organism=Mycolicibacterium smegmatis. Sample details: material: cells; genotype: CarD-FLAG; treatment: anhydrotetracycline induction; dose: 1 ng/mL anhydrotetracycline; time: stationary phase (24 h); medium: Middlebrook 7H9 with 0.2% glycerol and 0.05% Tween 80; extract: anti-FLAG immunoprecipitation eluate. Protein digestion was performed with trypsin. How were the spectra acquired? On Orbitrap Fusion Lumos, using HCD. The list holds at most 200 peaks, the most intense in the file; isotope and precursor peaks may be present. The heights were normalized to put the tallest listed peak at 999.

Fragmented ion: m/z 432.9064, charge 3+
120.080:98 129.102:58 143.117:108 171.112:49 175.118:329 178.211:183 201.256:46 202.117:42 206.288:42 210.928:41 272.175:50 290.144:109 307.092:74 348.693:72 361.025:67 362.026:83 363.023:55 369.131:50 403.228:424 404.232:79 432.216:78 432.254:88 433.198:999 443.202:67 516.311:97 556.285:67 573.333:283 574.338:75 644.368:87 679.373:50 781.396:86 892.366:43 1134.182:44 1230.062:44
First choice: LTHFGPAGLLDR 0.99
Explained intensity: 48%
Bond coverage: 7 of 11
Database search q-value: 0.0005
Neutral mass: 1295.697 Da
Stretches of unproven order: L1-G5
What each peak is: y1 (175.118), y2 (290.144), y3 (403.228), y3++ (202.117), y4 (516.311), y5 (573.333), y6 (644.368), b5 (556.285), b8 (781.396), int GL-CO (143.117), int GL (171.112), int THFG (443.202), immonium F (120.080), y3 M+1 (404.232), y5 M+1 (574.338)